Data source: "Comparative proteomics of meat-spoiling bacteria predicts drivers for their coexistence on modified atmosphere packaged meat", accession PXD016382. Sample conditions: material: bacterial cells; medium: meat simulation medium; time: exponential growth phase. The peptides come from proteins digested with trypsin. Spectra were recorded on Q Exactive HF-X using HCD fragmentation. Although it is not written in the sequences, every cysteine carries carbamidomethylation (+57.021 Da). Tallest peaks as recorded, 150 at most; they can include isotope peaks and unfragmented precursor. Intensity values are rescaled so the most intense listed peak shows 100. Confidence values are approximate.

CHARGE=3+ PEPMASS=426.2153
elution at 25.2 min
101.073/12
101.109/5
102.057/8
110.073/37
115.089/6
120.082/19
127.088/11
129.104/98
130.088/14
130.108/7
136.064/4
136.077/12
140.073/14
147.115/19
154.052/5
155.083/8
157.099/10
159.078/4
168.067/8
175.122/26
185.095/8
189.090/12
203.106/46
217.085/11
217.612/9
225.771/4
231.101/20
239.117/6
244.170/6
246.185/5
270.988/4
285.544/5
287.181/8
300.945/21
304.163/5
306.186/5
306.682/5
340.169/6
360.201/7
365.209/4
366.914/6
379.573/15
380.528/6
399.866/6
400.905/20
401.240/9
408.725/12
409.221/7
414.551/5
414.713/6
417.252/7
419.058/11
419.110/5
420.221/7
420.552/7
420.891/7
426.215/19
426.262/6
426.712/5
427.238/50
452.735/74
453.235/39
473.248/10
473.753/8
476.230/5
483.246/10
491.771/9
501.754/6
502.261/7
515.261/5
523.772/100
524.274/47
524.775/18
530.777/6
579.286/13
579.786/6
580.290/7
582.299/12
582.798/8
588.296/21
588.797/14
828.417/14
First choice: TETENELRER
Reliability: very high, 99%
Modified residues: none; Monoisotopic mass: 1275.6055 Da; Precursor error: +14.5 ppm; Cleavages seen: 7 of 9; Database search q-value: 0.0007; Protein match: Ribonuclease Y (rny, A0A1D2LR56); Residues: 71-80; Species: Brochothrix thermosphacta; Measured neutral mass: 1275.624 Da; Stretches of unproven order: N5-E6, L7-R8
Assigned peaks: y(8)++ 523.772, y(8)++ iso1 524.274, a(2)+ 203.106, y(1)+ 175.122, y(9)++ 588.296, b(2)+ 231.101, parent+++ 426.215, y(8)++ iso2 524.775, y(9)++ iso1 588.797, y(9)-H2O++ 579.286, y(6)++ 408.725, y(7)++ 473.248, y(7)++ iso1 473.753, imm. E 102.057, y(4)++ 287.181, y(9)-H2O++ iso2 580.290, y(9)-H2O++ iso1 579.786, y(8)-NH3++ 515.261, y(2)+ 304.163